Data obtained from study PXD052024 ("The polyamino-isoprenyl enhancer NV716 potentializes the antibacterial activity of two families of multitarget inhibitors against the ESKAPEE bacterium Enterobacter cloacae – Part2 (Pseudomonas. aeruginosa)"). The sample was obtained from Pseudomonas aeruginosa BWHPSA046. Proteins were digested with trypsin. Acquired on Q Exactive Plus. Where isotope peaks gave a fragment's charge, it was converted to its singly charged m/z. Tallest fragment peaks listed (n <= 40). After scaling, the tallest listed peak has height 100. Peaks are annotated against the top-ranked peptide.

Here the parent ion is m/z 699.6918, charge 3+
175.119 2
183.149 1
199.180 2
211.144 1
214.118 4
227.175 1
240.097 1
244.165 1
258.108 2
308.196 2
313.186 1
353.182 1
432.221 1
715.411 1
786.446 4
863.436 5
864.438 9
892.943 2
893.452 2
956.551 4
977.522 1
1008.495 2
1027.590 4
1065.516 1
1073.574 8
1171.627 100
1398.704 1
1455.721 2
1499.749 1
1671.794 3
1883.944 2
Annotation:
175.119	y1 +R
1008.495	y8
1398.704	y12
1499.749	y13 +T
1671.794	y14 +D[Carbamidomethyl]
892.943	y15++ +I
1883.944	y16 +V
214.118	b2 +VN
313.186	b3 +V
893.452	y15++ M+1
Hits:
- VNVID[Carbamidomethyl]TPGHVDFTIEVER [15%]
- VNVIDTPGH[Carbamidomethyl]VDFTIEVER [10%]
These differ only in where the modification sits.
Observed mass: 2096.054 Da